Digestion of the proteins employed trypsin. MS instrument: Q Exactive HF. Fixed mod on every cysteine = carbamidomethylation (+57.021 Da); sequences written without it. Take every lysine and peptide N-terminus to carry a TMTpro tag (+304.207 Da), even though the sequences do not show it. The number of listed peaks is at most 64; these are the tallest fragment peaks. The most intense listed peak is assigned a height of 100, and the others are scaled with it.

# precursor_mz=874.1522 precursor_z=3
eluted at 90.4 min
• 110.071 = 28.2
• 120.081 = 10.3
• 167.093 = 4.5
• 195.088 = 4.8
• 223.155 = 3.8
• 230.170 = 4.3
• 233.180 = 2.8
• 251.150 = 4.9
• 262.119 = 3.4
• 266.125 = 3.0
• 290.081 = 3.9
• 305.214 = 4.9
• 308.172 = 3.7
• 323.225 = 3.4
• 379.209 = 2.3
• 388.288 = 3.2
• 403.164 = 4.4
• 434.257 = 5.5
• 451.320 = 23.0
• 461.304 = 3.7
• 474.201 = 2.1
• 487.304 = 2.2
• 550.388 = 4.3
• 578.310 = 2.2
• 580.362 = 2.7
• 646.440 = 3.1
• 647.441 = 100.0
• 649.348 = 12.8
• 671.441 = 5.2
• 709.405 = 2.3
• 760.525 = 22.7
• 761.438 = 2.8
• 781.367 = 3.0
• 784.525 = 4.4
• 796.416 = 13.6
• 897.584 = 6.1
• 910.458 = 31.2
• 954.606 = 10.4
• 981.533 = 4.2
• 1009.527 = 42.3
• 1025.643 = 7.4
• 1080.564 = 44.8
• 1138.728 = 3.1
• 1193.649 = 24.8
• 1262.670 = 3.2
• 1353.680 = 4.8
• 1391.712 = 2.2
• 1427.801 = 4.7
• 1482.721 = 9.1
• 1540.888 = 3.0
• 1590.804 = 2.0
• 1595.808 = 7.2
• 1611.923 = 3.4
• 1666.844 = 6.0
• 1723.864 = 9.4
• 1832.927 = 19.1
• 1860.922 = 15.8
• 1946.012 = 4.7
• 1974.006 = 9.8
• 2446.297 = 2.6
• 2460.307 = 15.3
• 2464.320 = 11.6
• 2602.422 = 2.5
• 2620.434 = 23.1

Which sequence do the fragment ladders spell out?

The neutral mass of the precursor (m/z 874.1522, 3+) is 2619.435 Da.

Series: y; read from: C-terminus; start: water plus a proton (19.018):
y1 451.320: +432.302 = K(+304.21)
y2 550.388: +99.068 = V
y3 647.441: +97.053 = P
y4 760.525: +113.084 = L/I
y5 897.584: +137.059 = H
y6 954.606: +57.022 = G
y7 1025.643: +71.037 = A
y8 1138.728: +113.085 = L/I
y10 1427.801: +289.073 = maybe C(+57.02) + E; order not shown
y11 1540.888: +113.087 = L/I
y12 1611.923: +71.035 = A
Difference between MH+ and the last y ion: 1008.52 = a stretch that the mass alone does not identify

b fragments, read from the N-terminus, starting with one proton (1.007):
b1 434.257: +433.250 = E with the terminal +304.21
b3 578.310: +144.053 = maybe G + S; order not shown
b4 649.348: +71.038 = A
b5 796.416: +147.068 = F
b6 910.458: +114.042 = N
b7 1009.527: +99.069 = V
b8 1080.564: +71.037 = A
b9 1193.649: +113.085 = L/I
b10 1353.680: +160.031 = C(+57.02)
b11 1482.721: +129.041 = E
b12 1595.808: +113.087 = L/I
b13 1666.844: +71.036 = A
b14 1723.864: +57.020 = G
b15 1860.922: +137.058 = H
b16 1974.006: +113.084 = L/I
End of the b ladder to MH+ - H2O: 628.43 = a stretch that the mass alone does not identify

What the steps support is E<144.053>AFNVALCELAGHLPVK; they leave the rest open. L is written for L/I.

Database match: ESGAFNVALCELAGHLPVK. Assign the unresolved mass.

144.053: SG, 144.053 by calculation
Its calculated mass is 2619.434 Da, and the precursor gives 2619.435.

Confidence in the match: high
Marked peaks:
110.071: immonium H
120.081: immonium F
167.093: internal-GH-CO
195.088: internal-GH
223.155: internal-HL-CO
251.150: internal-HL
262.119: internal-FN
266.125: internal-AGH
290.081: internal-CE
305.214: whole tag
308.172: internal-GHL
379.209: internal-LAGH
403.164: internal-LCE
434.257: b1
451.320: y1
474.201: internal-ALCE
550.388: y2
578.310: b3
647.441: y3
649.348: b4
760.525: y4
796.416: b5
897.584: y5
910.458: b6
954.606: y6
981.533: a7
1009.527: b7
1025.643: y7
1080.564: b8
1138.728: y8
1193.649: b9
1353.680: b10
1427.801: y10
1482.721: b11
1540.888: y11
1595.808: b12
1611.923: y12
1666.844: b13
1723.864: b14
1832.927: a15
1860.922: b15
1946.012: a16
1974.006: b16
2620.434: precursor